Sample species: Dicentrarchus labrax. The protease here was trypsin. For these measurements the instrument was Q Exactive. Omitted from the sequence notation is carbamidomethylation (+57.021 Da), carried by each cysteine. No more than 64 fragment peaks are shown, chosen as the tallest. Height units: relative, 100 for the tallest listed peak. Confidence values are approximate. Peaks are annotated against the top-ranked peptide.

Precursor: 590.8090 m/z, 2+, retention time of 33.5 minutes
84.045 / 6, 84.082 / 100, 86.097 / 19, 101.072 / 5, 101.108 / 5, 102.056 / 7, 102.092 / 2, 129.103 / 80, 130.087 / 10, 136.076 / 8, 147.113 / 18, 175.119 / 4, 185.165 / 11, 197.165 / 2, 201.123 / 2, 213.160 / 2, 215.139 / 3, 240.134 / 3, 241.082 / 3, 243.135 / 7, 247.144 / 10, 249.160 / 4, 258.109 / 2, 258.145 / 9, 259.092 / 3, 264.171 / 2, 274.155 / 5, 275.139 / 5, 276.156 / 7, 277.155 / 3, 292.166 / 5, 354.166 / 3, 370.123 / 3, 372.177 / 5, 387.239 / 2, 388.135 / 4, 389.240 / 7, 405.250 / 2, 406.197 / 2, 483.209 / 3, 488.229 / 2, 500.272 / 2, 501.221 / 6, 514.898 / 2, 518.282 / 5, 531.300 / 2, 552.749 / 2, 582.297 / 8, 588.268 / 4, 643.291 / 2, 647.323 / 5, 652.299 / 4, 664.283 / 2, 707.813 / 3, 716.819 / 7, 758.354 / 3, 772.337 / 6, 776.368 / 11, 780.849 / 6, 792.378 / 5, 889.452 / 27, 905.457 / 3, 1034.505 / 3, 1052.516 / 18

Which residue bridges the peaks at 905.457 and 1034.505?
Taking the difference yields 129.048, in agreement with glutamate (E), residue mass 129.043.

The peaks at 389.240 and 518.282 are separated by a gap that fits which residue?
The difference is 129.042, which corresponds to glutamate (E), residue mass 129.043.

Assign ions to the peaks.
147.11 is y1+; 276.16 is y2+; 389.24 is y3+; 518.28 is y4+; 647.32 is y5+; 776.37 is y6+; 889.45 is y7+; 1052.52 is y8+; 292.17 is b2+; 405.25 is b3+; 792.38 is b6+; 905.46 is b7+; 1034.51 is b8+; 129.10 is y1-H2O+; 130.09 is y1-NH3+; 258.15 is y2-H2O+; 500.27 is y4-H2O+; 758.35 is y6-H2O+; 274.16 is b2-H2O+; 275.14 is b2-NH3+; 387.24 is b3-H2O+; 101.11 is a1+; 264.17 is a2+; 582.30 is precursor-NH3++; 354.17 is internal LEE-H2O; 370.12 is internal EEE-H2O; 372.18 is internal LEE; 388.14 is internal EEE; 406.20 is internal YLE; 501.22 is internal LEEE; 84.05 is E-H2O immonium; 84.08 is K-NH3 immonium; 86.10 is L/I immonium; 102.06 is E immonium; 136.08 is Y immonium

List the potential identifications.
* KYLEEELEK 99%

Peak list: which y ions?
y1, y2, y3, y4, y5, y6, y7 and y8.

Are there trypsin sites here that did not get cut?
1: after K1.

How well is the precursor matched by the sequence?
Calculation gives m/z 590.8084, hence an error of +1.0 ppm.